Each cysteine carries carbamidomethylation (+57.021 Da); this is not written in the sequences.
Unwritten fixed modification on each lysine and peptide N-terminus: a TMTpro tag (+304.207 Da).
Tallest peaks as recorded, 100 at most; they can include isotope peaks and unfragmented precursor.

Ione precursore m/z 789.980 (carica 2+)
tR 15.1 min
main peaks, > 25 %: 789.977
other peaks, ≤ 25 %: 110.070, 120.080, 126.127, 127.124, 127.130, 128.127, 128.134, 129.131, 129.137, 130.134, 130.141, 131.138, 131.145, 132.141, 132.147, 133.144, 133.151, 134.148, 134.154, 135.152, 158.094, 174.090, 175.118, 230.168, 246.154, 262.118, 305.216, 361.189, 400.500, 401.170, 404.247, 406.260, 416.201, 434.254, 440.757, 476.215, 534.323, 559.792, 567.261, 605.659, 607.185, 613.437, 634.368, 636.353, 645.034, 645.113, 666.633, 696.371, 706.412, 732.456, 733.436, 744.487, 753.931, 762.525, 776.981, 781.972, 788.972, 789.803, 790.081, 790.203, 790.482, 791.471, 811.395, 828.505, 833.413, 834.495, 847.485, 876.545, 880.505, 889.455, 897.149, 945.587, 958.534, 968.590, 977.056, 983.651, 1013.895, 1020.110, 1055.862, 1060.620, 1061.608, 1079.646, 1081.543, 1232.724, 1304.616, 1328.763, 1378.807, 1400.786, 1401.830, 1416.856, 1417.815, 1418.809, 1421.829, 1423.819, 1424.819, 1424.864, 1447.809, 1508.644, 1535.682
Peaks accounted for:
175.12  y1 +R
246.15  y2 +A
945.59  y8
1060.62  y9 +D
406.26  b1 +T
634.37  b3 +LD
733.44  b4 +V
880.51  b5 +F
158.09  y1-NH3
789.98  prec^2
120.08  imm F
305.22  whole tag
126.13  reporter
127.12  reporter
127.13  reporter
128.13  reporter
128.13  reporter
129.13  reporter
129.14  reporter
130.13  reporter
130.14  reporter
131.14  reporter
131.15  reporter
132.14  reporter
132.15  reporter
133.14  reporter
133.15  reporter
134.15  reporter
134.15  reporter
135.15  reporter
790.48  prec^2 M+1
Potential peptides: {"TLDVFNIILAR": 0.99}
Modified residues: only the fixed ones | Molecular formula: C67[13C]7H124N16[15N]2O19 | Matched intensity: 63% | Cleavages seen: 7 of 10 | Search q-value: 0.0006 | Protein match: Intermembrane lipid transfer protein VPS13C (VPS13C, Q709C8) | Organism: Homo sapiens | Observed mass: 1577.945 Da | Stretches of unproven order: N6-L9

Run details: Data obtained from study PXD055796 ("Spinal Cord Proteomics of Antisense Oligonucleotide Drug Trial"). The sample was obtained from Homo sapiens. The sample: run type: fraction series; material: spinal cord tissue; extract: high-pH reversed-phase peptide fraction; fraction: 43. The digest was prepared with trypsin. Instrument used: Orbitrap Astral. Fragmentation used: HCD.